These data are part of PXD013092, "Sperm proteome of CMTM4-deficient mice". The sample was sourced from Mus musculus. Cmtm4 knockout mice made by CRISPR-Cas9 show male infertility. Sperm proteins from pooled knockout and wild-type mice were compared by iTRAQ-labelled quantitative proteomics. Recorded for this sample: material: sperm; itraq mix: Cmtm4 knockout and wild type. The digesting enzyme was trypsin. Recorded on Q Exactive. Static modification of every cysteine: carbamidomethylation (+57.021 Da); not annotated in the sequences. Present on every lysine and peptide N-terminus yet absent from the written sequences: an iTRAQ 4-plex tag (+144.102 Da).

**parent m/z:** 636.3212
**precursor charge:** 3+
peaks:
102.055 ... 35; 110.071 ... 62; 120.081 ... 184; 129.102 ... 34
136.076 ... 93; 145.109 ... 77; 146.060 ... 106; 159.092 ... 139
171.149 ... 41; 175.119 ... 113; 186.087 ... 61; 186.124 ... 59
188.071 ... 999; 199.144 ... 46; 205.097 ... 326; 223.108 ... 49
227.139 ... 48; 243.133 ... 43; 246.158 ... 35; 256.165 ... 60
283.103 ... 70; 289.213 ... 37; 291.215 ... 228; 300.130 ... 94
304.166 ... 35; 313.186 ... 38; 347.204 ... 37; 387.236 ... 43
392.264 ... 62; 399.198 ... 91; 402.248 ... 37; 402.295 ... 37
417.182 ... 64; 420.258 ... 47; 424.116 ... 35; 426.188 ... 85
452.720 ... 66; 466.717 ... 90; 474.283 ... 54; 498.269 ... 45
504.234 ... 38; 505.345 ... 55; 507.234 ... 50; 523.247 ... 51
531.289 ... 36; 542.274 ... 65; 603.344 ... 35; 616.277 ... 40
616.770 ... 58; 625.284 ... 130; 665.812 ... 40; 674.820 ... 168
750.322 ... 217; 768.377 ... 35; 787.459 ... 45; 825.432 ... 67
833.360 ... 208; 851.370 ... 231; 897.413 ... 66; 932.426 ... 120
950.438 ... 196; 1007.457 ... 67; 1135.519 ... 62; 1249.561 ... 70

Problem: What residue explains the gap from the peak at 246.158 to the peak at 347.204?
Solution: Taking the difference yields 101.046, in agreement with threonine (T), residue mass 101.048.

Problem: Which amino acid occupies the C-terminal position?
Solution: W = tryptophan.

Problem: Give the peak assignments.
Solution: intact tag (145.11) | Imm-W (159.09) | y1 (205.10) | b1 (246.16) | int. VVG (256.17) | int. GQN (300.13) | y2 (304.17) | int. NVV (313.19) | b2 (347.20) | int. VGQN (399.20) | b3 (507.23) | b5 (750.32) | b6-H2O (833.36) | b6 (851.37) | b7-H2O (932.43) | b7 (950.44) | b8 (1007.46) | b9 (1135.52) | b10 (1249.56)

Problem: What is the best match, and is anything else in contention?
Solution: TTCQDTVGQNVVVGVW - almost certain, 99%

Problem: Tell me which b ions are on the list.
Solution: b1, b2, b3, b5, b6, b7, b8, b9 and b10.

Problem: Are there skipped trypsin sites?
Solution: No missed sites.

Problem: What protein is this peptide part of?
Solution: Isoform 2 of B box and SPRY domain-containing protein (Bspry, Q80YW5-2), residues 471 to 486; number of other genes with the same peptide: 1.